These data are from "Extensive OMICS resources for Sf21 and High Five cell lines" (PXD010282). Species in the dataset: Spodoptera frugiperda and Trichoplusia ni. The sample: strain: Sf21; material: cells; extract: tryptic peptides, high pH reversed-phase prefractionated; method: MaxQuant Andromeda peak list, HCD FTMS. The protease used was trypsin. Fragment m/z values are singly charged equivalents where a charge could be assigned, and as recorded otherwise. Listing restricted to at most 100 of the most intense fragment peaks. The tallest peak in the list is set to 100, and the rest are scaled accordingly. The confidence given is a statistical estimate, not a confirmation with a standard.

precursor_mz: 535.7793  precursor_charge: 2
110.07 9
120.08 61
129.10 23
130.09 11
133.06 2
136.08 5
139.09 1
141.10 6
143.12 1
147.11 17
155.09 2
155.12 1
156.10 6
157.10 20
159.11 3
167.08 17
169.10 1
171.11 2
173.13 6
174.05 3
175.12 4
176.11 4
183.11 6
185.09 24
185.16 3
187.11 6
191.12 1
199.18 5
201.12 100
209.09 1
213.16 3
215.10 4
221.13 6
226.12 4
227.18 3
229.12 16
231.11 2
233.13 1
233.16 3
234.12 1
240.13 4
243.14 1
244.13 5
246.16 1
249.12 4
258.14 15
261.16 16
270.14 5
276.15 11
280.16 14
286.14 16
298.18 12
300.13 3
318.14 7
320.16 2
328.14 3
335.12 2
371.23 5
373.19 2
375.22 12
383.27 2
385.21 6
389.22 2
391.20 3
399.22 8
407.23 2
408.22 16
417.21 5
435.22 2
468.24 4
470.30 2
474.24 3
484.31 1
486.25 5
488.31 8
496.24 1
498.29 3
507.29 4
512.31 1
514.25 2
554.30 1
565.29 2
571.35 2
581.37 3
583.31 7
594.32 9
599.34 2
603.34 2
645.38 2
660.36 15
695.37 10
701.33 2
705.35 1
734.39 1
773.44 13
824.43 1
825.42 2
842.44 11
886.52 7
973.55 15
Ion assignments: 147.11: y1, 261.16: y2, 408.22: y3, 507.29: y4, 594.32: y5, 695.37: y6, 842.44: y7, 229.12: b2, 129.10: y1-H2O, 130.09: y1-NH3, 243.14: y2-H2O, 244.13: y2-NH3, 391.20: y3-NH3, 824.43: y7-H2O, 825.42: y7-NH3, 201.12: a2, 435.22: FTSV internal, 120.08: immonium F
ID: DIFTSVFNK (0.99)
Mods: none
Formula: C50H75N11O15
Error: -0.3 ppm
Intensity explained: 42%
Observed mass: 1069.544 Da
Order taken from the database: D1-I2